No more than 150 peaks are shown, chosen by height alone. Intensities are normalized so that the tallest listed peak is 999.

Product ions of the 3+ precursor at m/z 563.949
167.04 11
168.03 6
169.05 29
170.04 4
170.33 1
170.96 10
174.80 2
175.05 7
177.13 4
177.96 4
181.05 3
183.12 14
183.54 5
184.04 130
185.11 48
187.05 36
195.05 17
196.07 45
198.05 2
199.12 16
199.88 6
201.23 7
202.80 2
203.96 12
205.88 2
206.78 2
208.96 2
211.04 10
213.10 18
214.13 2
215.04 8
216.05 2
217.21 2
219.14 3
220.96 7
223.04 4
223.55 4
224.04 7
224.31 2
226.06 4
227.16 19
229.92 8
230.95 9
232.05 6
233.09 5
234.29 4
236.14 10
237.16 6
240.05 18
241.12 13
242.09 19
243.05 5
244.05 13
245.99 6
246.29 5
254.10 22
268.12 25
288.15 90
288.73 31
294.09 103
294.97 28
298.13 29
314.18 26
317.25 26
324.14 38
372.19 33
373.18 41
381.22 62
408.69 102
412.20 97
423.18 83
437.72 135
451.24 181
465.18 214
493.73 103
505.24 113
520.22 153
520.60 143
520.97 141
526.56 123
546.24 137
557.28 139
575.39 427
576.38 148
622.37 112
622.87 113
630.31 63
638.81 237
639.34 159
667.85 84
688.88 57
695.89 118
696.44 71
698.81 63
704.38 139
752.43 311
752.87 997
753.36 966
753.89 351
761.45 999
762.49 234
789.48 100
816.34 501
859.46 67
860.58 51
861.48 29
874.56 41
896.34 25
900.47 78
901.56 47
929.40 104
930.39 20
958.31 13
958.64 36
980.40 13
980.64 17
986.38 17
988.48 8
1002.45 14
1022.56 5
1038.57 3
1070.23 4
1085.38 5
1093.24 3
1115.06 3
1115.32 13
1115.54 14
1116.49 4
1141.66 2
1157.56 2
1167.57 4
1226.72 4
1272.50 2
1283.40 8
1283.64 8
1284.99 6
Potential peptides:
* ALEGDQSDIGEPAIFK: 99%
Modifications: none; Chemical formula: C74H116N18O27; Theoretical neutral mass: 1688.8257 Da; Intensity explained: 47%; Bond coverage: 7 of 15; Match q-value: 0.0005; From protein: Elongation factor Tu (tuf, A0A1E7YQP0); Protein positions: 178-193; Species: Acidithiobacillus caldus; Stretches of unproven order: A1-L2, G4-D8, P12-I14, F15-K16
Ions assigned:
761.45,y_7
752.87,y_14(2+)
816.34,b_8
575.39,y_5
762.49,y_7 M+1
465.18,b_9(2+)
576.38,y_5 M+1
557.28,y_5-H2O
704.38,y_6
437.72,y_8(2+)
929.40,b_9
294.09,y_2
493.73,b_10(2+)
408.69,b_8(2+)
288.15,y_5(2+)
698.81,b_14(2+)
381.22,y_7(2+)
688.88,y_13(2+)
874.56,y_8
314.18,b_3
930.39,b_9 M+1

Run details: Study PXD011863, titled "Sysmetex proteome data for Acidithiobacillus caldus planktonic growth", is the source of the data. Sampled organism(s): Acidithiobacillus caldus. Cells pelleted, proteins acetone-precipitated, urea/thiourea dissolved, reduced, alkylated, digested with LysC and trypsin, STAGE-tip cleanup; nanoUPLC HSS T3 C18, 180 min gradient, LTQ Orbitrap Elite positive mode, CID ion-trap MS/MS. Sample conditions: material: planktonic cells. enzyme=trypsin. Spectra from LTQ Orbitrap Elite. The fragment scans are low resolution (about ±0.5 m/z).